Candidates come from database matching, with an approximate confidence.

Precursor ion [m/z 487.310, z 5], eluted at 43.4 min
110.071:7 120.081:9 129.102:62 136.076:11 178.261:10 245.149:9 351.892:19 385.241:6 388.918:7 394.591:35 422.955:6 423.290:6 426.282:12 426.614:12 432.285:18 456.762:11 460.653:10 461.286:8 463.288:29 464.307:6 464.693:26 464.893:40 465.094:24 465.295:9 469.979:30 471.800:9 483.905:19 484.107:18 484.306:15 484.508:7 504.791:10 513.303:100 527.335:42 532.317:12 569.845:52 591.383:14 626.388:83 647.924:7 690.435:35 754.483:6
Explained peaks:
y8^2+ 513.303
y9^2+ 569.845
y10^2+ 626.388
y11^2+ 690.435
y12^2+ 754.483
b8^2+ 463.288
b9^2+ 527.335
b9^3+ 351.892
b10^2+ 591.383
b10^3+ 394.591
b11^2+ 647.924
b11^3+ 432.285
b12^3+ 469.979
y8-NH3^2+ 504.791
precursor-NH3^5+ 483.905
precursor-NH3^5+ 13C 484.107
precursor-NH3^5+ 13C2 484.306
precursor-NH3^5+ 13C3 484.508
Best match: SRAVRNLKKKLLPWQRRGLL (90%)
Formula: C110H194N38O24 | Theoretical neutral mass: 2431.5128 Da | From protein: SURP and G-patch domain-containing protein 2 (SUGP2, Q8IX01) | Protein positions: 664-683 | Species: Homo sapiens | Measured neutral mass: 2431.514 Da | Order not fixed by the main ion series: S1-K8, P13-L20

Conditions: The sample was prepared from Homo sapiens. Sample details: material: brain tumor tissue; clinical group: medulloblastoma; extract: HLA class II immunoprecipitation (Tü39 and L243). The peptides went into the measurement without being digested by a protease. Recorded with HCD fragmentation (instrument: Orbitrap Fusion Lumos).